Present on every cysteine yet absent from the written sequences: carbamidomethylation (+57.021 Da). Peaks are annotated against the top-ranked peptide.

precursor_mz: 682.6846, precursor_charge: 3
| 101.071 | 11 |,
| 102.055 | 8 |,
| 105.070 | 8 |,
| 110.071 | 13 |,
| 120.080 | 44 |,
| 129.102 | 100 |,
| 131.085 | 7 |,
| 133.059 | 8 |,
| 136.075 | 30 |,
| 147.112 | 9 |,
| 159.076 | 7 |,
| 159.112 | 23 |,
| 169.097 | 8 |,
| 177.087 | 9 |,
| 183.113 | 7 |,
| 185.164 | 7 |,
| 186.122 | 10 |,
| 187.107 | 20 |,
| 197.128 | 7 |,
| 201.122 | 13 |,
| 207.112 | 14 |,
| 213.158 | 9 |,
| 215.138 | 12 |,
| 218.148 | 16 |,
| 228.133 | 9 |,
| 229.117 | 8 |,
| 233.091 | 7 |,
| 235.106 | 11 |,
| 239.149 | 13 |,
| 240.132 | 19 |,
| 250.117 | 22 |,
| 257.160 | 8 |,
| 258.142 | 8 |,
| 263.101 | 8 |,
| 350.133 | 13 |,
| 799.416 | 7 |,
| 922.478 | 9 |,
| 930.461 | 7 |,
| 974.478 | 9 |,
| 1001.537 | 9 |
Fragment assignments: 218.148: y2 +KA | 799.416: y16^2 | 930.461: y18^2 +FD | 187.107: b2 +VS | 201.122: y2-NH3 | 169.097: b2-H2O | 159.112: a2 | 350.133: int(SFD) | 101.071: imm Q | 102.055: imm E | 120.080: imm F
Peptide: VSFDVEQGARGAQAANVQKA, probability 60%
Observed mass: 2045.032 Da

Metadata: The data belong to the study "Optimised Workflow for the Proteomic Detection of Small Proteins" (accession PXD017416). The sample was taken from Bacillus subtilis subsp. subtilis str. 168. Sample conditions: strain: 168 trp+; material: cells (intracellular proteins); extract: Lys-C digest; method: Q Exactive, HCD. MS2 fragmentation method: HCD.